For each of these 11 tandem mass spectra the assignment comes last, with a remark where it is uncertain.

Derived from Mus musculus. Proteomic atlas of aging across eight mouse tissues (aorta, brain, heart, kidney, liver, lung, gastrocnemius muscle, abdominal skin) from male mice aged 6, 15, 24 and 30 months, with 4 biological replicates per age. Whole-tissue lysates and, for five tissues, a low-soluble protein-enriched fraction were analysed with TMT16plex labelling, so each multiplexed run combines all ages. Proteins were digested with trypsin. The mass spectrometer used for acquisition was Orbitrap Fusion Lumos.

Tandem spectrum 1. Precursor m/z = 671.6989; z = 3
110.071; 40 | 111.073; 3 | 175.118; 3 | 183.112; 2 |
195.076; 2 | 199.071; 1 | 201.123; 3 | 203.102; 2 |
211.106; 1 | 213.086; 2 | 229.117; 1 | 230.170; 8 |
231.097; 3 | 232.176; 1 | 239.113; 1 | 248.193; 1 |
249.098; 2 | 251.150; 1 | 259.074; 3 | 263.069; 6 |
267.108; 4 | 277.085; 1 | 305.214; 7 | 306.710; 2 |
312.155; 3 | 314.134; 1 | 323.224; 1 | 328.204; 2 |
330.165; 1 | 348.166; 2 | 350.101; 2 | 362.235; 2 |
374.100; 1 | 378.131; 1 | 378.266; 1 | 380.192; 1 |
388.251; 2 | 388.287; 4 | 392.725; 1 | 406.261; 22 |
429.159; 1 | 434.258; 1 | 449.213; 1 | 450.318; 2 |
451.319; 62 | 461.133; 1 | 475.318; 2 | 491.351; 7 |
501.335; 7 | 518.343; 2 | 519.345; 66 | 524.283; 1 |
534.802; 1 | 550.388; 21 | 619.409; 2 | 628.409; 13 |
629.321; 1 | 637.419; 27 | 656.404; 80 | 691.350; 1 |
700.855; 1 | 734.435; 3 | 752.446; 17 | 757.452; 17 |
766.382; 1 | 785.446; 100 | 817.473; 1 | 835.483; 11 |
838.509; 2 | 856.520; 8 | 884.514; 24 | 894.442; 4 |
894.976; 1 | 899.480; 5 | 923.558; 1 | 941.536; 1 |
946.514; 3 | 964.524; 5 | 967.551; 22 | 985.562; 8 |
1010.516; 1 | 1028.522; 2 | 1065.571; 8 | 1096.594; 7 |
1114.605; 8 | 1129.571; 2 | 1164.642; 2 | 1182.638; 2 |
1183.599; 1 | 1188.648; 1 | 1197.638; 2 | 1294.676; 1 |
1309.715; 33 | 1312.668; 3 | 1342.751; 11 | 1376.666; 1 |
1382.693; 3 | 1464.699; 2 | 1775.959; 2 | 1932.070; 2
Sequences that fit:
1. [TMTpro]-TIHEVTEM[Oxidation]DSVK[TMTpro] (confidence 99%)
Formula: C74[13C]14H147N17[15N]4O29S
Calculated monoisotopic mass: 2012.0745 Da
Cleavages seen: 11 of 11
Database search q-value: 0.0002
Organism: Mus musculus
Observed mass: 2012.075 Da
Stretches of unproven order: none
Assigned peaks: 110.071 imm H | 111.073 imm H M+1 | 183.112 internal VT-H2O | 201.123 internal VT | 203.102 internal TE-CO | 211.106 internal EV-H2O | 213.086 internal TE-H2O | 229.117 internal EV | 231.097 internal TE | 239.113 internal HE-CO | 249.098 internal HE-H2O | 251.150 internal IH | 259.074 internal EM[Oxidation]-H2O | 263.069 internal M[Oxidation]D | 267.108 internal HE | 277.085 internal EM[Oxidation] | 305.214 intact tag | 312.155 internal EVT-H2O | 330.165 internal EVT | 350.101 internal M[Oxidation]DS | 378.131 internal TEM[Oxidation] | 378.266 a1 | 380.192 internal IHE | 406.261 b1 | 451.319 y1 | 491.351 a2 | 501.335 b2-H2O | 519.345 b2 | 550.388 y2 | 619.409 y3-H2O | 628.409 a3 | 637.419 y3 | 656.404 b3 | 734.435 y4-H2O | 752.446 y4 | 757.452 a4 | 785.446 b4 | 835.483 y5-CH4SO | 856.520 a5 | 884.514 b5 | 899.480 y5 | 964.524 y6-CH4SO | 967.551 b6-H2O | 985.562 b6 | 1010.516 y6-H2O | 1028.522 y6 | 1065.571 y7-CH4SO | 1096.594 b7-H2O | 1114.605 b7 | 1129.571 y7 | 1164.642 y8-CH4SO | 1197.638 b8-CH4SO | 1312.668 b9-CH4SO | 1376.666 b9

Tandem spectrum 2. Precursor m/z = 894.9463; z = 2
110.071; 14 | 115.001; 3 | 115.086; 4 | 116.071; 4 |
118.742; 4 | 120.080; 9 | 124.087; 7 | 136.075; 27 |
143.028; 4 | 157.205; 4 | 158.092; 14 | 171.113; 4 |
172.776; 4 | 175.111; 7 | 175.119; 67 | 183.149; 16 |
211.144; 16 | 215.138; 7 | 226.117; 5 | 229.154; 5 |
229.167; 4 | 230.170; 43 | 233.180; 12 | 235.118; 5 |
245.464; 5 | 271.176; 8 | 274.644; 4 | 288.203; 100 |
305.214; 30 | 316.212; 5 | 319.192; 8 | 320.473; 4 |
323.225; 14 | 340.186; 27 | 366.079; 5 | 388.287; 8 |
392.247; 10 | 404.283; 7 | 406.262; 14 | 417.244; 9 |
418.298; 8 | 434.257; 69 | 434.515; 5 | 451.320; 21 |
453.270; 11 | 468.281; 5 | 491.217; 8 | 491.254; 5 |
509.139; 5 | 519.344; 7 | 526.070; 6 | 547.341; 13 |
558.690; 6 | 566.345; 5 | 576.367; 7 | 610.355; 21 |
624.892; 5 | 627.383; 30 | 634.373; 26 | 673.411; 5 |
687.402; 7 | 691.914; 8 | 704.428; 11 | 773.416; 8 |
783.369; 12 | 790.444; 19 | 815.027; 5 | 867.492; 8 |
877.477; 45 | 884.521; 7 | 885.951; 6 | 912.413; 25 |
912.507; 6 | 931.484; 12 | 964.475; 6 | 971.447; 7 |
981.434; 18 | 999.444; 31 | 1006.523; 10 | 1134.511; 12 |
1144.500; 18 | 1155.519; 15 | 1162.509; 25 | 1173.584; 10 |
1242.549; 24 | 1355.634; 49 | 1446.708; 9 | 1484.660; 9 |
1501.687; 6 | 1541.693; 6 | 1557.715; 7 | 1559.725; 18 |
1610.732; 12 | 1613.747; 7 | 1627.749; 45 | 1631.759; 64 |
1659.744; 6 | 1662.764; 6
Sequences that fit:
1. [+304.2071]-ELSC[+45.9877]ESYPIELR (confidence 90%)
Organism: Mus musculus
Observed mass: 1787.878 Da
Assigned peaks: 136.075 imm Y | 158.092 y1-NH3 | 175.119 y1 | 183.149 internal PI-CO | 211.144 internal PI | 271.176 y2-NH3 | 288.203 y2 | 305.214 intact tag | 340.186 internal PIE | 366.079 internal SC[+45.9877]E | 406.262 a1 | 417.244 y3 | 434.257 b1 | 453.270 internal PIEL | 519.344 a2 | 547.341 b2 | 610.355 y5-NH3 | 627.383 y5 | 634.373 b3 | 773.416 y6-NH3 | 783.369 b4 | 790.444 y6 | 877.477 y7 | 912.413 b5 | 971.447 a6 | 981.434 b6-H2O | 999.444 b6 | 1006.523 y8 | 1134.511 a7 | 1144.500 b7-H2O | 1155.519 y9 | 1162.509 b7 | 1242.549 y10 | 1355.634 y11 | 1501.687 b10

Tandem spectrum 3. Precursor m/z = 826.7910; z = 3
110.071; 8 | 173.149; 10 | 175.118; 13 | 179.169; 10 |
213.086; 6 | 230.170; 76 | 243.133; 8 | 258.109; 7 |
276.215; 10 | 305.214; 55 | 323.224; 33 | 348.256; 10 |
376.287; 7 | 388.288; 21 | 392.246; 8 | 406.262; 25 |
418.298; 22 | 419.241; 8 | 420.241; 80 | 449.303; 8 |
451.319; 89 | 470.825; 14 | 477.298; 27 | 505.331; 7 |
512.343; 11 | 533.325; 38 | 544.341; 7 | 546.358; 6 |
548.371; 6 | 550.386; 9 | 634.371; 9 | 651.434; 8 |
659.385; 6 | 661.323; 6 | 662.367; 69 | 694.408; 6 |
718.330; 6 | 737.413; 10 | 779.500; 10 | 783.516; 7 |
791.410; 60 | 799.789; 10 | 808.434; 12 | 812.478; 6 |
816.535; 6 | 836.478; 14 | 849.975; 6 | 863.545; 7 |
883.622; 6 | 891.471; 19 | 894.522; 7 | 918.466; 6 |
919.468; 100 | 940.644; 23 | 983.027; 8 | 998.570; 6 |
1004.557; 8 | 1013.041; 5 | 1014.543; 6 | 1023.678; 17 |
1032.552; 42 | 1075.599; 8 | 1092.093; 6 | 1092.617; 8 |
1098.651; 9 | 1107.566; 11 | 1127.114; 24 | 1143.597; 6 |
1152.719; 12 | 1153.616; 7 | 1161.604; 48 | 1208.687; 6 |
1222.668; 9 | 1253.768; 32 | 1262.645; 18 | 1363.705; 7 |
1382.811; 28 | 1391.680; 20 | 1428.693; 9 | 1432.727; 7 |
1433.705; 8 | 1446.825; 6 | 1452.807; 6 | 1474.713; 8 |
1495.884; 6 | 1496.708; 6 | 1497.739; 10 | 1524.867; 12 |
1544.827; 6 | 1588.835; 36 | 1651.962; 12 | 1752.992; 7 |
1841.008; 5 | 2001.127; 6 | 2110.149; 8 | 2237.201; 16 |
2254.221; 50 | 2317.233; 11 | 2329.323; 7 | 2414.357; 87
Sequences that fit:
1. [TMTpro]-DLEEQIETEM[Oxidation]GK[TMTpro]K[TMTpro] (confidence 99%)
Formula: C88[13C]21H183N19[15N]6O36S
Calculated monoisotopic mass: 2477.3505 Da
Cleavages seen: 12 of 12
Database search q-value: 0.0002
Organism: Mus musculus
Observed mass: 2477.351 Da
Stretches of unproven order: none
Assigned peaks: 305.214 intact tag | 392.246 a1 | 420.241 b1 | 451.319 y1 | 470.825 y3(2+) | 505.331 a2 | 512.343 y4-CH4SO(2+) | 533.325 b2 | 544.341 y4(2+) | 634.371 a3 | 659.385 y6(2+) | 662.367 b3 | 791.410 b4 | 883.622 y2 | 891.471 a5 | 919.468 b5 | 940.644 y3 | 1004.557 a6 | 1023.678 y4-CH4SO | 1032.552 b6 | 1152.719 y5-CH4SO | 1161.604 b7 | 1253.768 y6-CH4SO | 1262.645 b8 | 1382.811 y7-CH4SO | 1391.680 b9 | 1474.713 b10-CH4SO | 1752.992 y10-CH4SO

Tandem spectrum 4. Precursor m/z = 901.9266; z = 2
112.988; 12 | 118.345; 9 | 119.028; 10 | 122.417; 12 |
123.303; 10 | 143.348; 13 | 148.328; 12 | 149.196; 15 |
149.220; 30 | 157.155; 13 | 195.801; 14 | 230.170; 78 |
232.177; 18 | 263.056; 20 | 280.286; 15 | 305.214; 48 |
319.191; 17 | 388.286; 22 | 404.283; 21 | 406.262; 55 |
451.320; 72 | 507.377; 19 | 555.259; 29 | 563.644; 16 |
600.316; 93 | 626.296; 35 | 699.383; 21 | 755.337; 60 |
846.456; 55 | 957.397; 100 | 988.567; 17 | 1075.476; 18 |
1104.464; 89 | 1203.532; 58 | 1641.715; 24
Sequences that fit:
1. [+304.2071]-TC[+45.9877]AESDFVC[+45.9877]K[+304.2071] (confidence 90%)
Organism: Mus musculus
Observed mass: 1801.839 Da
Assigned peaks: 305.214 intact tag | 406.262 b1 | 451.320 y1 | 555.259 b2 | 600.316 y2 | 626.296 b3 | 699.383 y3 | 755.337 b4 | 846.456 y4 | 957.397 b6 | 1104.464 b7 | 1203.532 b8

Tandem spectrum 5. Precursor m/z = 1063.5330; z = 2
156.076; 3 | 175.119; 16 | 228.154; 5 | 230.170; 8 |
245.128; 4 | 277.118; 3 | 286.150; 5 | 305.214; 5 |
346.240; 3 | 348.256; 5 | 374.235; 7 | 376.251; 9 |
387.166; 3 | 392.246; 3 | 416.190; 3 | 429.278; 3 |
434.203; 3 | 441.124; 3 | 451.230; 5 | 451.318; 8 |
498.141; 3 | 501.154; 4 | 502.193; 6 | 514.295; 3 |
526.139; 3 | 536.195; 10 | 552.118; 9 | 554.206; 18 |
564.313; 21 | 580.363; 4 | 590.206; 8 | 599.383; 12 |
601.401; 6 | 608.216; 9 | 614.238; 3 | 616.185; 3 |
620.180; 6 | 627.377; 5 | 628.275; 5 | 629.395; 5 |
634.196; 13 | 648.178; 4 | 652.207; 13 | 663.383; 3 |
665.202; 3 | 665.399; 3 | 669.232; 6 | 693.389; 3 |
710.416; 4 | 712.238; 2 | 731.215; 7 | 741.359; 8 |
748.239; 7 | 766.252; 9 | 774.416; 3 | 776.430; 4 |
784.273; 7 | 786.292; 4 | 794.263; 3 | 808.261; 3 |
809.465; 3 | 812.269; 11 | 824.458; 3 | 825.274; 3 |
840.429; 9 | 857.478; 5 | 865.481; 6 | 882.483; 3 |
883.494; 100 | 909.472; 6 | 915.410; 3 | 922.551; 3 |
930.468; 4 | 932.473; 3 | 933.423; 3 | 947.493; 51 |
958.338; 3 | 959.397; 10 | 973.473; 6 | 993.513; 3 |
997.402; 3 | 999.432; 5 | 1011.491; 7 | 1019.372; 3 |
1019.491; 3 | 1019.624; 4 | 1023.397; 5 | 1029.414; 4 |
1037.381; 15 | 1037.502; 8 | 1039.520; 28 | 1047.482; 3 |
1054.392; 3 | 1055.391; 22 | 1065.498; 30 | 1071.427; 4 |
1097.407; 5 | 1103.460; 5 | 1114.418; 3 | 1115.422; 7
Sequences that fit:
1. [+304.2071]-SSC[+45.9877]IVC[+45.9877]NTLTQEK[+304.2071] (confidence 90%)
Organism: Mus musculus
Observed mass: 2125.051 Da
Assigned peaks: 305.214 intact tag | 392.246 b1 | 451.318 y1 | 580.363 y2 | 628.275 b3 | 741.359 b4 | 809.465 y4 | 840.429 b5 | 922.551 y5 | 1103.460 b7

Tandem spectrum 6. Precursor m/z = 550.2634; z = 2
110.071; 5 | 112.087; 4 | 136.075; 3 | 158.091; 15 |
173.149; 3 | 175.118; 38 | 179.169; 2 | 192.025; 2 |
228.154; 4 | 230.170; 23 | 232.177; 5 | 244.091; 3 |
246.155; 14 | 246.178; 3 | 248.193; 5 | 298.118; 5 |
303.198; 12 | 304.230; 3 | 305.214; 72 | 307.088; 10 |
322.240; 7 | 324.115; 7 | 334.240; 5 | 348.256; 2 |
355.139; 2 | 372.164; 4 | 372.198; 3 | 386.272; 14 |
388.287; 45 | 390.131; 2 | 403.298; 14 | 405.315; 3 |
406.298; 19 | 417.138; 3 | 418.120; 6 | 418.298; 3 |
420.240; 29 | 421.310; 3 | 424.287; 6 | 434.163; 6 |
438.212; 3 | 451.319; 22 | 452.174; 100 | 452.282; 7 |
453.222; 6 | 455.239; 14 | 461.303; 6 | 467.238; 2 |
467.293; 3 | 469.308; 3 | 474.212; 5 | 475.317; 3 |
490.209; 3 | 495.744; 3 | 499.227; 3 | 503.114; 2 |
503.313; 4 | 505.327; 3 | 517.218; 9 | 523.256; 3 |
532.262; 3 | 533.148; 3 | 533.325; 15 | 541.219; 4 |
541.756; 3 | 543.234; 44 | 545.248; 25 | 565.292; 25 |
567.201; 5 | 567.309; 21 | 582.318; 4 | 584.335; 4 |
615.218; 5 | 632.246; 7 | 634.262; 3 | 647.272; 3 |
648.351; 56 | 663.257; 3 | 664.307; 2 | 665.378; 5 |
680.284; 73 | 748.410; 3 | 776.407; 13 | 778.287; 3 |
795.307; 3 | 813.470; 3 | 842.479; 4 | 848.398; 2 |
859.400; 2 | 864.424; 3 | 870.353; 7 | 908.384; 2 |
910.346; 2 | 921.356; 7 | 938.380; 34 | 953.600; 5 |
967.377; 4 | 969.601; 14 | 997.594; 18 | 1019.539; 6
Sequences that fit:
1. [+304.2071]-DIDGAC[+45.9877]R (confidence 60%)
2. [+304.2071]-DDIGAC[+45.9877]R (confidence 15%)
Two adjacent residues could be the other way round.
Observed mass: 1098.512 Da
Assigned peaks under the best match: 112.087 imm R-NH3 | 158.091 y1-NH3 | 175.118 y1 | 244.091 internal DGA | 305.214 intact tag | 307.088 y2-NH3 | 324.115 y2 | 420.240 b1 | 434.163 y4-H2O | 452.174 y4 | 505.327 a2 | 533.325 b2 | 567.201 y5 | 648.351 b3 | 663.257 y6-NH3 | 680.284 y6 | 748.410 a5 | 776.407 b5

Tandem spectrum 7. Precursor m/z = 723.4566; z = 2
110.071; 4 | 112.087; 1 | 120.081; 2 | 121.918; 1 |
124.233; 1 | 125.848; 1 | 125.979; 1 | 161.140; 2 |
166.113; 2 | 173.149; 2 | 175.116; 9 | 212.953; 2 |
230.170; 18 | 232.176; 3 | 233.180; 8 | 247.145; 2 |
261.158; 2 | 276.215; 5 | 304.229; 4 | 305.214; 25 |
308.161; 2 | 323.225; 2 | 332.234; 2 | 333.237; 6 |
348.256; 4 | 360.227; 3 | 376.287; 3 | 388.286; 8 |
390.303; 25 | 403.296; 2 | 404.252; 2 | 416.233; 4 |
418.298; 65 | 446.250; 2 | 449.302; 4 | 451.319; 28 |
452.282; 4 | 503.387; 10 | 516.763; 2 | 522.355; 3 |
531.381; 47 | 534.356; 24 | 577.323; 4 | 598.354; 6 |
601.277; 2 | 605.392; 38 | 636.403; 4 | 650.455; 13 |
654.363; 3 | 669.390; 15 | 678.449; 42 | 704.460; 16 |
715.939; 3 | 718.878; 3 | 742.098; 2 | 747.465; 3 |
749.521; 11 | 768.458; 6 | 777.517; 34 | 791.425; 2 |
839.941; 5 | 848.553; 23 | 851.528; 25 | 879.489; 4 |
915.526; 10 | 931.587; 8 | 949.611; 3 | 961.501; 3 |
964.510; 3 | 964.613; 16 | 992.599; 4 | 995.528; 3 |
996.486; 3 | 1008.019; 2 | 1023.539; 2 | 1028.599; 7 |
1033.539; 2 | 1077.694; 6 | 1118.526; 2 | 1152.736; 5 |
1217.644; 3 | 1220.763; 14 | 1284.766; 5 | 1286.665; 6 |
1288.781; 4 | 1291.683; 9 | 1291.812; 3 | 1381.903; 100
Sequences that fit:
1. [TMTpro]-LIFVAM[Oxidation]K[TMTpro] (confidence 99%)
Formula: C56[13C]14H118N10[15N]4O15S
Calculated monoisotopic mass: 1444.8973 Da
Cleavages seen: 6 of 6
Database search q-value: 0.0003
Organism: Mus musculus
Observed mass: 1444.899 Da
Stretches of unproven order: none
Assigned peaks: 120.081 imm F | 305.214 intact tag | 360.227 internal IFV | 390.303 a1 | 418.298 b1 | 451.319 y1 | 503.387 a2 | 531.381 b2 | 534.356 y2-CH4SO | 598.354 y2 | 605.392 y3-CH4SO | 650.455 a3 | 669.390 y3 | 678.449 b3 | 704.460 y4-CH4SO | 749.521 a4 | 768.458 y4 | 777.517 b4 | 848.553 b5 | 851.528 y5-CH4SO | 915.526 y5 | 931.587 b6-CH4SO | 964.613 y6-CH4SO

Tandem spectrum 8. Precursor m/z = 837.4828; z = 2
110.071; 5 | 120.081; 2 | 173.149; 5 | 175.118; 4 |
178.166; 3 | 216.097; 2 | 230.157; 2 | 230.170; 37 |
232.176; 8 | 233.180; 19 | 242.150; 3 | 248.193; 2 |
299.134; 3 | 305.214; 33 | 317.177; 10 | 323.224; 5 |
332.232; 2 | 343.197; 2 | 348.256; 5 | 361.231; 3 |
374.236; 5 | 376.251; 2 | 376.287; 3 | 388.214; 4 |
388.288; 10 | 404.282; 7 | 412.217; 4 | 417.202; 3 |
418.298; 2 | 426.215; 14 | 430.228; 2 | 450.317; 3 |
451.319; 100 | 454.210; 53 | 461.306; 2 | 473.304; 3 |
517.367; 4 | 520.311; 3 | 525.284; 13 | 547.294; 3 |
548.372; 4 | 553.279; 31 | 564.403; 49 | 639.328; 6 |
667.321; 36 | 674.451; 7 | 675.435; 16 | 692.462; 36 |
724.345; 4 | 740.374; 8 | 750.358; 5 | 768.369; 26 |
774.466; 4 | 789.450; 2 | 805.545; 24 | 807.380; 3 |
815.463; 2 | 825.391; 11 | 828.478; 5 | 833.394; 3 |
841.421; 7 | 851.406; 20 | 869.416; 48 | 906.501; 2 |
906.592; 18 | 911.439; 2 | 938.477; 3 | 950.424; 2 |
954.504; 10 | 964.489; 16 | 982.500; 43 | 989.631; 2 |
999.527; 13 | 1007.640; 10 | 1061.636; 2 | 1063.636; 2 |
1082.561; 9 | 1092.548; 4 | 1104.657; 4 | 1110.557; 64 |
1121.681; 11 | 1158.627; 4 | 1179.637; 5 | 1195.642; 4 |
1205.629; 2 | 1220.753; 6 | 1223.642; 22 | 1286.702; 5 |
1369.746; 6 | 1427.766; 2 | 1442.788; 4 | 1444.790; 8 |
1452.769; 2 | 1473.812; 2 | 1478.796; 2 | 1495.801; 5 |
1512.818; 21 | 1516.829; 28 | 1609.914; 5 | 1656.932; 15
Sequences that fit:
1. [+304.2071]-C[+45.9877]VNTTLQIK[+304.2071] (confidence 90%)
Organism: Mus musculus
Observed mass: 1672.951 Da
Assigned peaks: 216.097 internal NT | 242.150 internal LQ | 305.214 intact tag | 343.197 internal TLQ | 426.215 a1 | 430.228 internal NTTL | 451.319 y1 | 454.210 b1 | 525.284 a2 | 553.279 b2 | 564.403 y2 | 639.328 a3 | 667.321 b3 | 674.451 y3-H2O | 675.435 y3-NH3 | 692.462 y3 | 740.374 a4 | 750.358 b4-H2O | 768.369 b4 | 805.545 y4 | 828.478 precursor-H2O(2+) | 841.421 a5 | 851.406 b5-H2O | 869.416 b5 | 906.592 y5 | 954.504 a6 | 964.489 b6-H2O | 982.500 b6 | 989.631 y6-H2O | 1007.640 y6 | 1082.561 a7 | 1092.548 b7-H2O | 1104.657 y7-NH3 | 1110.557 b7 | 1121.681 y7 | 1195.642 a8 | 1205.629 b8-H2O | 1220.753 y8 | 1223.642 b8

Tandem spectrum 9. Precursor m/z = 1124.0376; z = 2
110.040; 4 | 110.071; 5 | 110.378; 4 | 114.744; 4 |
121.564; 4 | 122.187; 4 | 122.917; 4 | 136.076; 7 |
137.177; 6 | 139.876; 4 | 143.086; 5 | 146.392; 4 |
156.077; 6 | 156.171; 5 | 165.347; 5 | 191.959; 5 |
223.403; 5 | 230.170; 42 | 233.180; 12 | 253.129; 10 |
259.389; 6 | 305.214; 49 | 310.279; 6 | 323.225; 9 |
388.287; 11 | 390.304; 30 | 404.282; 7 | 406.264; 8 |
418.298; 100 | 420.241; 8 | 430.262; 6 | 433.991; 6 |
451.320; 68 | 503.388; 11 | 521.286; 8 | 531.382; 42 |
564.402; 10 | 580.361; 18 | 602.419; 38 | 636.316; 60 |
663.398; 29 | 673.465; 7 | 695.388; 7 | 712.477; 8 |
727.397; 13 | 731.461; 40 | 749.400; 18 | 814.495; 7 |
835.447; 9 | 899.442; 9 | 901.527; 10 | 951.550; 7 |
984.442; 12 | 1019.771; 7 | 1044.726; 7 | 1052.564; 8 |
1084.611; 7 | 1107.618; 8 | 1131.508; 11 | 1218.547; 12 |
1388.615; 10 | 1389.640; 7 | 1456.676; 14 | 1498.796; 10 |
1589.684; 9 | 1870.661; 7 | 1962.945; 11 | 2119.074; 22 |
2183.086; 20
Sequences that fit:
1. [+304.2071]-LLAEM[+15.9949]SSFC[+45.9877]GDM[+15.9949]EK[+304.2071] (confidence 90%)
Organism: Mus musculus
Observed mass: 2246.061 Da
Assigned peaks: 305.214 intact tag | 390.304 a1 | 418.298 b1 | 451.320 y1 | 503.388 a2 | 531.382 b2 | 580.361 y2 | 602.419 b3 | 663.398 y3-CH4SO | 727.397 y3 | 731.461 b4 | 814.495 b5-CH4SO | 835.447 y5-CH4SO | 899.442 y5 | 901.527 b6-CH4SO | 984.442 y6-CH4SO | 1052.564 b7 | 1131.508 y7-CH4SO | 1218.547 y8-CH4SO | 1456.676 b11-CH4SO

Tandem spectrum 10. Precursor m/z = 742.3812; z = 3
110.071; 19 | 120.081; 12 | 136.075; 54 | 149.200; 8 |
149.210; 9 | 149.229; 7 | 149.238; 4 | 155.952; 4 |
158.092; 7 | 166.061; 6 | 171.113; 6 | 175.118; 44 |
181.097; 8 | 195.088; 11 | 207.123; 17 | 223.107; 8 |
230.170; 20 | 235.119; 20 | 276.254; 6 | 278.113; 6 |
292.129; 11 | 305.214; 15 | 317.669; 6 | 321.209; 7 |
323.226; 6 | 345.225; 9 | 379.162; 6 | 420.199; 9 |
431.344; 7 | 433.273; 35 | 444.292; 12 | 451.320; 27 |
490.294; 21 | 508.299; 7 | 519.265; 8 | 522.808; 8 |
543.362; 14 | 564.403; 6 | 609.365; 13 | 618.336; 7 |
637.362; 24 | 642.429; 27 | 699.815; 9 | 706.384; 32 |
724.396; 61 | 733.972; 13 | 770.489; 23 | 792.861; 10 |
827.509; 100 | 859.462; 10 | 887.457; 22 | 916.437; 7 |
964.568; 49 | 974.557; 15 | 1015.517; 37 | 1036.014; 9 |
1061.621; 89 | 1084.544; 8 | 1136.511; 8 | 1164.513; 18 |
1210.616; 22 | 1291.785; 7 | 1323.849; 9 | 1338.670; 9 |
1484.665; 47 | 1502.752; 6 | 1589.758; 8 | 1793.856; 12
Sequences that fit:
1. [+304.2071]-QGFSYQC[+45.9877]PHGQVVVAVR (confidence 90%)
Organism: Mus musculus
Observed mass: 2224.122 Da
Assigned peaks: 110.071 imm H | 120.081 imm F | 136.075 imm Y | 158.092 y1-NH3 | 171.113 internal VA | 175.118 y1 | 195.088 internal HG | 207.123 internal PH-CO | 235.119 internal PH | 292.129 internal YQ | 305.214 intact tag | 345.225 y3 | 379.162 internal SYQ | 420.199 internal PHGQ | 433.273 b1 | 444.292 y4 | 490.294 b2 | 519.265 internal PHGQV | 543.362 y5 | 609.365 a3 | 618.336 internal PHGQVV | 637.362 b3 | 642.429 y6 | 699.815 b9(2+) | 706.384 b4-H2O | 724.396 b4 | 770.489 y7 | 827.509 y8 | 859.462 a5 | 887.457 b5 | 964.568 y9 | 1015.517 b6 | 1061.621 y10 | 1136.511 a7 | 1164.513 b7 | 1210.616 y11 | 1338.670 y12

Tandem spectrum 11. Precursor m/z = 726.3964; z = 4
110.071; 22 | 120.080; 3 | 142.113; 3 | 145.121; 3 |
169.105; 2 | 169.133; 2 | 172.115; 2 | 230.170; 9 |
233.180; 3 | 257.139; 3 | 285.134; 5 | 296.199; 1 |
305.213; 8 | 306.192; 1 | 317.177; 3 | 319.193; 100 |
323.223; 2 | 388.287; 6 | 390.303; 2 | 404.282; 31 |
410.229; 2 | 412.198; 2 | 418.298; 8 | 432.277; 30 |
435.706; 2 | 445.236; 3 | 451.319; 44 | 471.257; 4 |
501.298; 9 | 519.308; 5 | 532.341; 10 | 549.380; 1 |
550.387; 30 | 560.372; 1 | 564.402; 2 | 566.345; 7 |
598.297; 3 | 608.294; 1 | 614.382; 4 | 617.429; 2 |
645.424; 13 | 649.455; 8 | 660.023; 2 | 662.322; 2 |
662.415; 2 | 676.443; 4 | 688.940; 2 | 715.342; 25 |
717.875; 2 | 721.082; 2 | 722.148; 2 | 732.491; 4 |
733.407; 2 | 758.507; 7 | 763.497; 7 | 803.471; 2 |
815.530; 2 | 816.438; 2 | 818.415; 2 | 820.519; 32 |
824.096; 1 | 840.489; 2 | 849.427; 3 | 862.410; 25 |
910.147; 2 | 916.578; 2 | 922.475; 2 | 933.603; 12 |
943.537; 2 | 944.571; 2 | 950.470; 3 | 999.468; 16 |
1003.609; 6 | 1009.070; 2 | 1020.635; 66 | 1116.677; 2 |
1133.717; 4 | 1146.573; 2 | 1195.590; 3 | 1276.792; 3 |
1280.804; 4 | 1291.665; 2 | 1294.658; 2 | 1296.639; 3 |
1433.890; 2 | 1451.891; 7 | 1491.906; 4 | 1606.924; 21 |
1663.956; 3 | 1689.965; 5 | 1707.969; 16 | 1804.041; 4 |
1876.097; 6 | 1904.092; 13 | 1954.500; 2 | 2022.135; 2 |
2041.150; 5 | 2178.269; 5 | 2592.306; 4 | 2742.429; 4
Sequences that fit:
1. [+304.2071]-INILGEK[+304.2071]DDTPVHFC[+45.9877]DK[+304.2071] (confidence 90%)
Organism: Mus musculus
Observed mass: 2901.556 Da
Assigned peaks: 110.071 imm H | 120.080 imm F | 305.213 intact tag | 390.303 a1 | 418.298 b1 | 451.319 y1 | 532.341 b2 | 566.345 y2 | 598.297 y7(2+) | 617.429 a3 | 645.424 b3 | 688.940 b7(2+) | 715.342 y3 | 758.507 b4 | 815.530 b5 | 862.410 y4 | 916.578 a6 | 943.537 b12-H2O(2+) | 944.571 b6 | 999.468 y5 | 1195.590 y7 | 1296.639 y8 | 1491.906 b8 | 1606.924 b9 | 1689.965 b10-H2O | 1707.969 b10 | 1876.097 a12 | 1904.092 b12 | 2041.150 b13